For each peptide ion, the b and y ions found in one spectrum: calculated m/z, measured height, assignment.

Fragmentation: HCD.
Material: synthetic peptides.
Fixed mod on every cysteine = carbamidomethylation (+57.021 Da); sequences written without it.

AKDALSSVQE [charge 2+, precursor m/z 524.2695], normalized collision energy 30
(148.060; 0.977) "y1";
(200.139; 0.207) "b2";
(276.119; 1.000) "y2";
(315.166; 0.253) "b3";
(375.187; 0.115) "y3";
(386.203; 0.195) "b4";
(386.714; 0.103) "b8^2";
(499.287; 0.563) "b5";
(549.251; 0.161) "y5";
(586.320; 0.345) "b6";
(662.336; 0.057) "y6";
(673.352; 0.586) "b7";
(772.420; 0.770) "b8";
(900.479; 0.322) "b9"

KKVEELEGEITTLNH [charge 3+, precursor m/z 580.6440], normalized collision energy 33
(129.102; 0.410) "b2^2";
(156.077; 1.000) "y1";
(257.197; 0.060) "b2";
(270.120; 0.420) "y2";
(293.153; 0.040) "y5^2";
(349.695; 0.020) "y6^2";
(356.266; 0.050) "b3";
(364.221; 0.030) "b6^2";
(383.204; 0.200) "y3";
(428.742; 0.020) "b7^2";
(457.253; 0.040) "b8^2";
(484.251; 0.250) "y4";
(485.308; 0.020) "b4";
(521.774; 0.060) "b9^2";
(585.299; 0.420) "y5";
(614.351; 0.080) "b5";
(698.383; 0.110) "y6";
(727.435; 0.070) "b6";
(827.426; 0.010) "y7";
(856.477; 0.050) "b7";
(884.447; 0.050) "y8";
(913.499; 0.060) "b8";
(1013.490; 0.010) "y9";
(1042.542; 0.140) "b9"

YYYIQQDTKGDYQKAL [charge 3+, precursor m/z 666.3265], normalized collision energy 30
(132.102; 0.110) "y1";
(203.139; 0.100) "y2";
(230.150; 0.030) "y4^2";
(327.134; 1.000) "b2";
(331.234; 0.310) "y3";
(459.293; 0.040) "y4";
(461.753; 0.030) "y8^2";
(490.197; 0.230) "b3";
(512.277; 0.060) "y9^2";
(569.791; 0.020) "y10^2";
(603.281; 0.040) "b4";
(622.356; 0.070) "y5";
(633.820; 0.060) "y11^2";
(697.849; 0.160) "y12^2";
(737.383; 0.030) "y6";
(754.391; 0.150) "y13^2";
(794.404; 0.100) "y7";
(835.923; 0.290) "y14^2";
(917.455; 0.060) "y15^2";
(922.499; 0.040) "y8";
(1023.547; 0.060) "y9";
(1138.574; 0.070) "y10";
(1266.632; 0.050) "y11";
(1394.691; 0.030) "y12"

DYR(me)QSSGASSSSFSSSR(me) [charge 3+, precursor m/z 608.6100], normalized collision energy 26
(189.135; 0.060) "y1";
(276.167; 0.030) "y2";
(299.153; 0.050) "y5^2";
(342.669; 0.030) "y6^2";
(363.199; 0.250) "y3";
(386.185; 0.060) "y7^2";
(404.683; 0.030) "b7^2";
(429.701; 0.030) "y8^2";
(440.201; 0.320) "b8^2";
(449.214; 0.030) "b3";
(450.231; 0.920) "y4";
(473.217; 0.070) "y9^2";
(483.717; 0.330) "b9^2";
(527.233; 0.130) "b10^2";
(570.749; 0.060) "b11^2";
(577.273; 0.060) "b4";
(597.299; 1.000) "y5";
(664.305; 0.090) "b5";
(684.331; 0.980) "y6";
(751.337; 0.150) "b6";
(771.363; 0.820) "y7";
(773.366; 0.030) "y15^2";
(808.358; 0.270) "b7";
(858.395; 0.470) "y8";
(879.396; 0.680) "b8";
(945.427; 0.240) "y9";
(966.428; 0.290) "b9";
(1053.460; 0.150) "b10";
(1073.486; 0.020) "y11";
(1140.492; 0.100) "b11";
(1227.524; 0.070) "b12"